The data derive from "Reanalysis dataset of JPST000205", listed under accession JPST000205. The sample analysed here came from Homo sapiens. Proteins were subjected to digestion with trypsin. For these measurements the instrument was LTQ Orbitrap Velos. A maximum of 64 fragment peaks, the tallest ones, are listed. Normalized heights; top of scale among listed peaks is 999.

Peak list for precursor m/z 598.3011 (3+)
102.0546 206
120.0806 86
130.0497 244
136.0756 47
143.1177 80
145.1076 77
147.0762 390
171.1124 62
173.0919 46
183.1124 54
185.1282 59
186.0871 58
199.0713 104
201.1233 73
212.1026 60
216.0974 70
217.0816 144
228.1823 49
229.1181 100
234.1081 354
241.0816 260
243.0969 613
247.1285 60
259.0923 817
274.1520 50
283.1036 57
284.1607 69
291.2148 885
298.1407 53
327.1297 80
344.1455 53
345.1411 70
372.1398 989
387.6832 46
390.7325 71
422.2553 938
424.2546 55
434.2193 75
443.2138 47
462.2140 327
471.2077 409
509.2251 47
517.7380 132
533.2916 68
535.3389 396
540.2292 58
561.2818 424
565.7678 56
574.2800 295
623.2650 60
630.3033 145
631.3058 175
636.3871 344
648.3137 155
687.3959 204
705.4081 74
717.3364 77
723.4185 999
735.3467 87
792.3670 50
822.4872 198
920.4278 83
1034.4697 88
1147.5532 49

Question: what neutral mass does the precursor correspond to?
The m/z less the proton mass (1.00728), all multiplied by 3, is 1791.881 Da.

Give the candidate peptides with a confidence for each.
(+144.10)-EGMVSSGQNLLAVESQ
Estimated probability: 98%

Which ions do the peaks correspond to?
m/z 147.0762: y1
m/z 234.1081: y2
m/z 274.1520: b1
m/z 462.2140: b3
m/z 561.2818: b4
m/z 648.3137: b5
m/z 735.3467: b6
m/z 792.3670: b7
m/z 920.4278: b8
m/z 1034.4697: b9
m/z 1147.5532: b10
m/z 130.0497: y1-17
m/z 216.0974: y2-18
m/z 217.0816: y2-17
m/z 345.1411: y3-18
m/z 630.3033: b5-18
m/z 717.3364: b6-18
m/z 434.2193: a3
m/z 102.0546: Imm-E
m/z 145.1076: whole tag